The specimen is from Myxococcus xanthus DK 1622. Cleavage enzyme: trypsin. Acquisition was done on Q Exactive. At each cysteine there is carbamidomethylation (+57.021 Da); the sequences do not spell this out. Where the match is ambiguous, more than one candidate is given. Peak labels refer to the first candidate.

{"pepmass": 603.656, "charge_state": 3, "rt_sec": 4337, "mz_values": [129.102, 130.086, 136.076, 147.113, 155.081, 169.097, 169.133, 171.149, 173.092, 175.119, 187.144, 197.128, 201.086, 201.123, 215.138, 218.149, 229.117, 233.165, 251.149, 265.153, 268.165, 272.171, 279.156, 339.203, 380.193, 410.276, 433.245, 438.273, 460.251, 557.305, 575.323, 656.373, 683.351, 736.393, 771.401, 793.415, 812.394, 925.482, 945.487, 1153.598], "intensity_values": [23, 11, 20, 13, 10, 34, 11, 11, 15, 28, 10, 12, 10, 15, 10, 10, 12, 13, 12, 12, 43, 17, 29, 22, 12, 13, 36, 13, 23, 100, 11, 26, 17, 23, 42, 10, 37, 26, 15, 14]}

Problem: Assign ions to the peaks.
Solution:
mz,ion
175.119,y1
460.251,y4
557.305,y5
279.156,y5++
656.373,y6
771.401,y7
251.149,b2
380.193,b3
683.351,b6
812.394,b7
925.482,b8
1153.598,b10
169.133,int(VP-CO)
197.128,int(VP)
201.123,int(VE-CO)
229.117,int(VE)

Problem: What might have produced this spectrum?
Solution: LHEFGVELIDVPPSTR 99%